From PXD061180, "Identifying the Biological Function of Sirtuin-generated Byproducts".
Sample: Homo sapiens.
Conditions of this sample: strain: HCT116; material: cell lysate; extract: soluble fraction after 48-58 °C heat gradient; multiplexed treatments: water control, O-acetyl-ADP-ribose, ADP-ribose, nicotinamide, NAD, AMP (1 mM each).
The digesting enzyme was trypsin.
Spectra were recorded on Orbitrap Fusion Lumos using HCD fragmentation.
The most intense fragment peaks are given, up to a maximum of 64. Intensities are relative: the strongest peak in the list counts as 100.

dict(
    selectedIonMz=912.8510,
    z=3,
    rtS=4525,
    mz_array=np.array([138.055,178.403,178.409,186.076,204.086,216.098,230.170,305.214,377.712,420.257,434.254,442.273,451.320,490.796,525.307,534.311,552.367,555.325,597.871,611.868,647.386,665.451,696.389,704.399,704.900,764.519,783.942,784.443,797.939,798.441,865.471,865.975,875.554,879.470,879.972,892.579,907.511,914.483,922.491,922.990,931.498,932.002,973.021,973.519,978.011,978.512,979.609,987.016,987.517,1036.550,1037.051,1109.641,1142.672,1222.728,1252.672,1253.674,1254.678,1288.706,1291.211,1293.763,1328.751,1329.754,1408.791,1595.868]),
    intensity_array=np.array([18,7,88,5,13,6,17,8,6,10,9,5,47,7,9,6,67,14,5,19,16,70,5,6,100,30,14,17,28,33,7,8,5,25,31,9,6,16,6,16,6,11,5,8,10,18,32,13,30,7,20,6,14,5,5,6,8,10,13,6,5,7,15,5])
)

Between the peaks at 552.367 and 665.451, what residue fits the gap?
The gap amounts to 113.084; the matching residue is leucine or isoleucine (L/I) at residue mass 113.084.

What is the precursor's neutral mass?
Subtract 1.00728 from the m/z and multiply the result by 3: 2735.531 Da.

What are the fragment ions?
y1: 451.320
y2: 552.367
y3: 665.451
y4: 764.519
y5: 892.579
y6: 979.609
y7: 1142.672
y8: 1328.751
b4: 1109.641
b4^2: 555.325
b5: 1222.728
b5^2: 611.868
b6: 1293.763
b6^2: 647.386
b7: 1408.791
b7^2: 704.900
b8^2: 797.939
b9^2: 879.470
b10^2: 922.990
b11^2: 987.016
b12^2: 1036.550
y5-17: 875.554
b7-17^2: 696.389
b11-18^2: 978.011
b11-17^2: 978.512
int SQ: 216.098
cleaved tag: 305.214
b8^2 isotope: 798.441
b9^2 isotope: 879.972
y8 isotope: 1329.754

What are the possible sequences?
[+304.2071]-K[+304.2071]EENLADWYSQVITK[+304.2071] 0.99

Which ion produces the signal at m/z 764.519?
The ion y4 gives the peak at m/z 764.519; it corresponds to the last 4 residues (VITK), charge 1+.

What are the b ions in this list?
b4, b5, b6, b7, b8, b9, b10, b11 and b12.